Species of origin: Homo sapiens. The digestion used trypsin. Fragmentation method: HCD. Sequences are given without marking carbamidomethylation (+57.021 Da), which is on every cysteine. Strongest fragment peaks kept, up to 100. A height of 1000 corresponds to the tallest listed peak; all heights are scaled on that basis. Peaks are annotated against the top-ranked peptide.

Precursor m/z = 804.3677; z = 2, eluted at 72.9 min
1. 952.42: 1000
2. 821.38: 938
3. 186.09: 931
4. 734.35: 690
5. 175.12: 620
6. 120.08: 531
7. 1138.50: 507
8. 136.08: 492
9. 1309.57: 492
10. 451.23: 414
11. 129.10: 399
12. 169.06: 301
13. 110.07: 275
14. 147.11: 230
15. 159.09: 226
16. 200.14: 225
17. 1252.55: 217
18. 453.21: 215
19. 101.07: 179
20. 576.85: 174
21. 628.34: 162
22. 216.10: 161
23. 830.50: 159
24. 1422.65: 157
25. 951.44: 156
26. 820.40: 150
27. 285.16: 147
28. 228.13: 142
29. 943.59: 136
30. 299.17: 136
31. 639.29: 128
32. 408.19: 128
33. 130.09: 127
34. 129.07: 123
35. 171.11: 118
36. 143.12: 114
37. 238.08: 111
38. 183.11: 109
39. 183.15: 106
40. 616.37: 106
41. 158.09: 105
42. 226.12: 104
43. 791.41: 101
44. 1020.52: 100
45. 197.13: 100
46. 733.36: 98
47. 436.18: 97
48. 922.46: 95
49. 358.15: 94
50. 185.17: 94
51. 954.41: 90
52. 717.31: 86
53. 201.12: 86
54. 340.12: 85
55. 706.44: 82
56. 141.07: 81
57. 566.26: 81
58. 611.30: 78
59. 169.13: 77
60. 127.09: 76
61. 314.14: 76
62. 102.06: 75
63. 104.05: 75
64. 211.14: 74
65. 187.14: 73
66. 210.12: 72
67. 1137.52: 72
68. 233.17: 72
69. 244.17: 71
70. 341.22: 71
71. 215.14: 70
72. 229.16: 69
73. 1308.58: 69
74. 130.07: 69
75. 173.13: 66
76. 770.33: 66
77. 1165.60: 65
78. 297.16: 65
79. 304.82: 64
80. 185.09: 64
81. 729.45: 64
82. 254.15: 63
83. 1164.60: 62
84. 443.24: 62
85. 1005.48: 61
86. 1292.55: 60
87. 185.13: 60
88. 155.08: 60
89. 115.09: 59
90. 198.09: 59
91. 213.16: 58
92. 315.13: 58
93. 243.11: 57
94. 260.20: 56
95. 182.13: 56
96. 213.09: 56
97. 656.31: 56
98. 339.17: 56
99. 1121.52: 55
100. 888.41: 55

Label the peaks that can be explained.
imm Q at 101.07 | imm M at 104.05 | imm F at 120.08 | int(LG-CO) at 143.12 | a2 at 158.09 | imm W at 159.09 | b2-NH3 at 169.06 | int(LG) at 171.11 | y1 at 175.12 | int(SP) at 185.09 | b2 at 186.09 | int(LGN) at 285.16 | b3 at 299.17 | b4-NH3 at 339.17 | y3 at 451.23 | b5-NH3 at 453.21 | y4 at 566.26 | b6-NH3 at 639.29 | b6 at 656.31 | y6 at 734.35 | b7-NH3 at 770.33 | y7 at 821.38 | y8 at 952.42 | b9-NH3 at 954.41 | y9 at 1138.50 | y10 at 1252.55 | y11-NH3 at 1292.55 | y11 at 1309.57 | y12 at 1422.65

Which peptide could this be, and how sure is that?
GQLGNWMSPADFQ[Deamidated]R (confidence 99%)

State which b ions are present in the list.
b2, b3 and b6.

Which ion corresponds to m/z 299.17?
m/z 299.17 is identified as b3, representing the first 3 residues (GQL), charge 1+.